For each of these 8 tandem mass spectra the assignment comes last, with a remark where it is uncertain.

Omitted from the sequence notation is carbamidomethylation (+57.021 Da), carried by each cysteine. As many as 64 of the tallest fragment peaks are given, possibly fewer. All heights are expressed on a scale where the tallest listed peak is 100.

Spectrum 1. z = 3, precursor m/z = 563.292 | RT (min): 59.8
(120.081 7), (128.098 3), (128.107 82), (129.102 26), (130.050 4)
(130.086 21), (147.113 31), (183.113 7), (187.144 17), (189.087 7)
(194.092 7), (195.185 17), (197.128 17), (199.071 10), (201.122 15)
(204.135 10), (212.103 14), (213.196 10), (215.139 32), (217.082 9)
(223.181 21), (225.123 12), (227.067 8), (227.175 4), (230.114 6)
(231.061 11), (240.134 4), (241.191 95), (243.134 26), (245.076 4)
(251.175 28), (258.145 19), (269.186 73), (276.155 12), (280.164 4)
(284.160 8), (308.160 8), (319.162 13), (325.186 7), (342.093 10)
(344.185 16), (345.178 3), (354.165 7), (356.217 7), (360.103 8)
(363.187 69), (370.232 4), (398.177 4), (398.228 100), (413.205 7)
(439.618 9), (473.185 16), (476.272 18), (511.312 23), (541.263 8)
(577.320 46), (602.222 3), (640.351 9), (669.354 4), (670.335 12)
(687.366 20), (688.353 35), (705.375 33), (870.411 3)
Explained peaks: 147.113 (y1+) | 276.155 (y2+) | 363.187 (y3+) | 476.272 (y4+) | 577.320 (y5+) | 705.375 (y6+) | 269.186 (b2+) | 398.228 (b3+) | 511.312 (b4+) | 640.351 (b5+) | 870.411 (b7+) | 129.102 (y1-H2O+) | 130.086 (y1-NH3+) | 258.145 (y2-H2O+) | 345.178 (y3-H2O+) | 687.366 (y6-H2O+) | 688.353 (y6-NH3+) | 344.185 (y6-H2O++) | 251.175 (b2-H2O+) | 128.107 (a1+) | 241.191 (a2+) | 370.232 (a3+) | 183.113 (IS-H2O internal) | 187.144 (TI-CO internal) | 189.087 (SE-CO internal) | 197.128 (TI-H2O internal) | 199.071 (SE-H2O internal) | 201.122 (IS internal) | 212.103 (QT-H2O internal) | 215.139 (TI internal) | 217.082 (SE internal) | 225.123 (LE-H2O internal) | 227.067 (ED-H2O internal) | 230.114 (QT internal) | 231.061 (DD internal) | 243.134 (LE internal) | 245.076 (ED internal) | 342.093 (EDD-H2O internal) | 356.217 (LEL internal) | 360.103 (EDD internal) | 473.185 (LEDD internal)
Match: [Acetyl]-ILELEDDIQTISEK (prob. 85%)
Modifications: acetylation on the N-terminus
Molecular formula: C73H122N16O29
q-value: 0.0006
Protein match: Calcium-binding and coiled-coil domain-containing protein 1 (CALCOCO1, Q9P1Z2)
Protein's organism: Homo sapiens

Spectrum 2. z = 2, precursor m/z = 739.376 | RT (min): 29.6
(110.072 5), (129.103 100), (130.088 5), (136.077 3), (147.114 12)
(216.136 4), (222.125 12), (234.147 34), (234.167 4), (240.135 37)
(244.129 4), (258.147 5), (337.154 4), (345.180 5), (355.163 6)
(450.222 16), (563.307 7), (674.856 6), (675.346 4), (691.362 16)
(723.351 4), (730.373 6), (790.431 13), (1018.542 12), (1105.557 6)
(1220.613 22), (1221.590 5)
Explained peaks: 147.114 (y1+) | 234.147 (y2+) | 450.222 (y4+) | 563.307 (y5+) | 691.362 (y6+) | 790.431 (y7+) | 1018.542 (y9+) | 1220.613 (y11+) | 674.856 (y12++) | 258.147 (b2+) | 129.103 (y1-H2O+) | 130.088 (y1-NH3+) | 216.136 (y2-H2O+) | 240.135 (b2-H2O+) | 355.163 (b3-H2O+) | 345.180 (a3+) | 730.373 (prec-H2O++) | 244.129 (KD internal)
Match: EKDSS[Formyl]LVQLSESK (prob. 70%); else EKDS[Formyl]SLVQLSESK (prob. 20%)
The fragments leave the site open.
Protein match: Calcium-binding and coiled-coil domain-containing protein 1 (CALCOCO1, Q9P1Z2)
Protein's organism: Homo sapiens

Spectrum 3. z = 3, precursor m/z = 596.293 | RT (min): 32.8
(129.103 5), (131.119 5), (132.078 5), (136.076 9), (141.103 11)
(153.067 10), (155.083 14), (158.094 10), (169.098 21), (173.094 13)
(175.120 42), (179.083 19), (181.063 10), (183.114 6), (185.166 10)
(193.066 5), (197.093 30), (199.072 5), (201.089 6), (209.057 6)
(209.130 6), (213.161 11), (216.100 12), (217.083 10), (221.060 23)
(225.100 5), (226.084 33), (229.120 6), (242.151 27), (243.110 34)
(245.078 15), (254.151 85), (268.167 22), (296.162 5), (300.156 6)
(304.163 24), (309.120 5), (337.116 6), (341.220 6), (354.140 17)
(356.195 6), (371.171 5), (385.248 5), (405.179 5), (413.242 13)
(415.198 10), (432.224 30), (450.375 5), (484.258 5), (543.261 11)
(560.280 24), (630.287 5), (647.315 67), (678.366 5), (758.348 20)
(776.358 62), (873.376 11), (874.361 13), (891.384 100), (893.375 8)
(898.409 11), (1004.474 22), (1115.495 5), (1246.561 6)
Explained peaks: 175.120 (y1+) | 304.163 (y2+) | 432.224 (y3+) | 560.280 (y4+) | 647.315 (y5+) | 776.358 (y6+) | 891.384 (y7+) | 1004.474 (y8+) | 1246.561 (y10+) | 201.089 (b2+) | 300.156 (b3+) | 413.242 (b4+) | 158.094 (y1-NH3+) | 415.198 (y3-NH3+) | 543.261 (y4-NH3+) | 630.287 (y5-NH3+) | 758.348 (y6-H2O+) | 873.376 (y7-H2O+) | 874.361 (y7-NH3+) | 1115.495 (y9-NH3+) | 173.094 (a2+) | 385.248 (a4+) | 185.166 (VL-CO internal) | 199.072 (ES-H2O internal) | 213.161 (VL internal) | 216.100 (SQ internal) | 217.083 (ES internal) | 229.120 (LD internal) | 242.151 (LQ internal) | 243.110 (QN internal) | 245.078 (DE internal) | 341.220 (VLQ internal) | 356.195 (LQN internal) | 371.171 (QNQ internal)
Match: [Formyl]-ATVLQNQLDESQQER (prob. 60%); else AT[Formyl]VLQNQLDESQQER (prob. 5%)
The fragments leave the site open.

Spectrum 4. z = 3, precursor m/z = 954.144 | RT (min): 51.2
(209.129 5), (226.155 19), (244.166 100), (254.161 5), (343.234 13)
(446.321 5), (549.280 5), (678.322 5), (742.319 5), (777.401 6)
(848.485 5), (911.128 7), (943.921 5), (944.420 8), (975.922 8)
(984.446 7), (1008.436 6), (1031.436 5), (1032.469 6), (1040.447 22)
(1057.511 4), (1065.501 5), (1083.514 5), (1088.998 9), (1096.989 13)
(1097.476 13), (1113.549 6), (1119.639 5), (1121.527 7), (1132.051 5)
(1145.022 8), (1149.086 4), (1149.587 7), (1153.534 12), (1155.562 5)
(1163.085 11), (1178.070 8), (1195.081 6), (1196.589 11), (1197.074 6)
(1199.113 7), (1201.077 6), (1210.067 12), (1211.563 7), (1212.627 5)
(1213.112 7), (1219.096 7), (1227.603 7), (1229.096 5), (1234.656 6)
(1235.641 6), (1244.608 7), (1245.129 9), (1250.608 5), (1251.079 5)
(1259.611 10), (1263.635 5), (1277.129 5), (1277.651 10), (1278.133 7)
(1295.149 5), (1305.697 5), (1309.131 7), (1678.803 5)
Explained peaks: 244.166 (y2+) | 343.234 (y3+) | 1119.639 (y11+) | 1234.656 (y12+) | 1305.697 (y13+) | 911.128 (y25+++) | 742.319 (b6+) | 984.446 (b8+) | 1083.514 (b9+) | 1040.447 (b19++) | 1096.989 (b20++) | 1153.534 (b21++) | 1210.067 (b22++) | 1259.611 (b23++) | 1309.131 (b24++) | 226.155 (y2-H2O+) | 678.322 (b6-CH4SO+) | 1065.501 (b9-H2O+) | 1031.436 (b19-H2O++) | 1145.022 (b21-NH3++) | 1201.077 (b22-H2O++) | 1250.608 (b23-H2O++) | 1251.079 (b23-NH3++) | 254.161 (PR internal)
Match: EPRPM[Oxidation]DELVTLEEADGGSDILLVVPK with a sodium ion in place of a proton (+21.982 Da) (unlocalised) (prob. 35%)

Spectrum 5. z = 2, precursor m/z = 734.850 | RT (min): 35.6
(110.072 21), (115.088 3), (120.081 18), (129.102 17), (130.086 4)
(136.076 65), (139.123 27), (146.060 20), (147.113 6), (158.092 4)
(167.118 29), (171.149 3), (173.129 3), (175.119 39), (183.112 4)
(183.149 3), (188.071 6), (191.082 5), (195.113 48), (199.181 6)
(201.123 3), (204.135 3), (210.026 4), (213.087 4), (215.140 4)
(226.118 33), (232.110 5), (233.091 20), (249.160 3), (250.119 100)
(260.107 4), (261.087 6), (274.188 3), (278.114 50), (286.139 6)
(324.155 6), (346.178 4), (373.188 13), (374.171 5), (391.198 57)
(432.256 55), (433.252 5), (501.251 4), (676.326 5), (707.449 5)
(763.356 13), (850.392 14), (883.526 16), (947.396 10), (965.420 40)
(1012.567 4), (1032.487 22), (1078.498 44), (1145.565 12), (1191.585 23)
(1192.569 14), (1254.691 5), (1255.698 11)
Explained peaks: 175.119 (y1+) | 274.188 (y2+) | 432.256 (y4+) | 676.326 (y6+) | 763.356 (y7+) | 850.392 (y8+) | 965.420 (y9+) | 1078.498 (y10+) | 1191.585 (y11+) | 278.114 (b2+) | 391.198 (b3+) | 158.092 (y1-NH3+) | 261.087 (b2-NH3+) | 373.188 (b3-H2O+) | 374.171 (b3-NH3+) | 250.119 (a2+) | 173.129 (TV-CO internal) | 183.112 (TV-H2O internal) | 201.123 (TV internal) | 136.076 (immonium Y)
Match: NYLLS[Formyl]SSEDGTVR (prob. 90%)
Modifications: formylation on S5
Molecular formula: C61H97N17O25
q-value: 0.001
Protein match: Transcription initiation factor TFIID subunit 5 (TAF5, Q15542)
Protein's organism: Homo sapiens

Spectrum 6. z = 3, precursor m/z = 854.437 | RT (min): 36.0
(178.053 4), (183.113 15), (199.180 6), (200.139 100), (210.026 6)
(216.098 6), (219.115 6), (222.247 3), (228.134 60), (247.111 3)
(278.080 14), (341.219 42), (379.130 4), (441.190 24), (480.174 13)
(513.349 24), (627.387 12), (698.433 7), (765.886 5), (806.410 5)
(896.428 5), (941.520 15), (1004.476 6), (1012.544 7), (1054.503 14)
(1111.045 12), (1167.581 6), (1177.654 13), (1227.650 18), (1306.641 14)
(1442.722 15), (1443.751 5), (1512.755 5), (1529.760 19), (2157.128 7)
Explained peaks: 513.349 (y4+) | 627.387 (y5+) | 698.433 (y6+) | 941.520 (y8+) | 1012.544 (y9+) | 1227.650 (y11+) | 1442.722 (y13+) | 1529.760 (y14+) | 896.428 (y16++) | 1054.503 (y19++) | 1111.045 (y20++) | 1167.581 (y21++) | 228.134 (b2+) | 341.219 (b3+) | 1512.755 (y14-NH3+) | 806.410 (y15-NH3++) | 200.139 (a2+) | 216.098 (TN internal) | 278.080 (NM[Dioxidation] internal) | 379.130 (TNM[Dioxidation] internal) | 480.174 (TTNM[Dioxidation] internal)
Match: NILITTNM[Dioxidation]VSSQNTANEANPLKR (prob. 85%)
Modifications: dioxidation on M8
Molecular formula: C105H181N33O39S
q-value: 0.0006
Protein match: Transcription initiation factor TFIID subunit 9B (TAF9B, Q9HBM6)
Protein's organism: Homo sapiens

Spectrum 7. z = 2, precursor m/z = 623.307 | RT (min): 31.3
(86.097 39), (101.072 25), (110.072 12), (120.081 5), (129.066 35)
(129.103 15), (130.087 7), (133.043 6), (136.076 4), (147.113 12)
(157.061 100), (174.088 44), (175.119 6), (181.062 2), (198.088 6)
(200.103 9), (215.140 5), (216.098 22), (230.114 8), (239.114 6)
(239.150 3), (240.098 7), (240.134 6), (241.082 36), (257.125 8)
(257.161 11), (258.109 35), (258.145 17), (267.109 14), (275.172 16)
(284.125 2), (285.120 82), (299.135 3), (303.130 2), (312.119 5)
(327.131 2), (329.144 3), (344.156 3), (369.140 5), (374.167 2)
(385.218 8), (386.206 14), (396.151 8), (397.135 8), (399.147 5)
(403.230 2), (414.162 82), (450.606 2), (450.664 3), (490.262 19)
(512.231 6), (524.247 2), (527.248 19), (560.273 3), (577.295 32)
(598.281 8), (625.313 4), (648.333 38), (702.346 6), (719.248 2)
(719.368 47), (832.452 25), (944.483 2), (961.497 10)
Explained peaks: 147.113 (y1+) | 275.172 (y2+) | 403.230 (y3+) | 490.262 (y4+) | 577.295 (y5+) | 648.333 (y6+) | 719.368 (y7+) | 832.452 (y8+) | 961.497 (y9+) | 157.061 (b2+) | 285.120 (b3+) | 414.162 (b4+) | 527.248 (b5+) | 598.281 (b6+) | 129.103 (y1-H2O+) | 130.087 (y1-NH3+) | 257.161 (y2-H2O+) | 258.145 (y2-NH3+) | 385.218 (y3-H2O+) | 386.206 (y3-NH3+) | 560.273 (y5-NH3+) | 702.346 (y7-NH3+) | 267.109 (b3-H2O+) | 396.151 (b4-H2O+) | 397.135 (b4-NH3+) | 129.066 (a2+) | 257.125 (a3+) | 198.088 (SQ-H2O internal) | 200.103 (AQ internal) | 216.098 (SQ internal) | 230.114 (AAS internal) | 240.098 (QE-H2O internal) | 258.109 (QE internal) | 303.130 (SSQ internal) | 329.144 (AQE internal) | 344.156 (SQQ internal) | 374.167 (ASSQ internal) | 86.097 (immonium L/I) | 101.072 (immonium Q)
Match: [Formyl]-GAQELAASSQQK (prob. 85%)
Modifications: formylation on the N-terminus
Molecular formula: C50H84N16O21
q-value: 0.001
Protein match: Calcium-binding and coiled-coil domain-containing protein 1 (CALCOCO1, Q9P1Z2)
Protein's organism: Homo sapiens

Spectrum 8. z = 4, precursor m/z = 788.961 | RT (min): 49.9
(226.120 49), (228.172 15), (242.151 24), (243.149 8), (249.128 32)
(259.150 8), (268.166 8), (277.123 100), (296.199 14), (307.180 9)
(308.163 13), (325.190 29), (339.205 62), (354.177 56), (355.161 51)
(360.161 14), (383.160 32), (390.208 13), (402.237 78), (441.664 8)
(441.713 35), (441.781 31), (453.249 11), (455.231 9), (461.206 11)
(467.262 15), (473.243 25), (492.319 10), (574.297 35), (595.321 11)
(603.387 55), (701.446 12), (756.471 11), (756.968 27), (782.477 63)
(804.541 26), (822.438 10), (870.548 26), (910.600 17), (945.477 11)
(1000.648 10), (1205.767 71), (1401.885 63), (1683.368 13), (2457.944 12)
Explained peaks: 402.237 (y4+) | 782.477 (y8+) | 1205.767 (y12+) | 603.387 (y12++) | 1401.885 (y14+) | 701.446 (y14++) | 870.548 (y17++) | 277.123 (b2+) | 390.208 (b3+) | 945.477 (b8+) | 756.471 (y15-H2O++) | 756.968 (y15-NH3++) | 473.243 (b4-H2O+) | 574.297 (b5-H2O+) | 249.128 (a2+) | 226.120 (PQ internal) | 228.172 (VK internal) | 242.151 (QI internal) | 268.166 (PAV internal) | 296.199 (VPV internal) | 325.190 (LNP internal) | 339.205 (PLQ internal) | 354.177 (PQQ internal) | 453.249 (QLNP internal) | 467.262 (PQQI internal) | 492.319 (PVPVV internal) | 595.321 (PQQIQ internal)
Match: IM[Dioxidation]LTTPQQIQLNPLQPVPVVKPAVLPGTK (prob. 40%)

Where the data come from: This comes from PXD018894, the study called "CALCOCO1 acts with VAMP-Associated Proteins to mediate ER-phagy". This sample is of Homo sapiens origin. The sample: strain: Flp-In T-REx HEK293; material: cell lysate; genotype: stable expression of EGFP-CALCOCO1; treatment: bait: EGFP-CALCOCO1; extract: GFP immunoprecipitate. For digestion, trypsin was used. MS instrument: Q Exactive | fragmentation: HCD.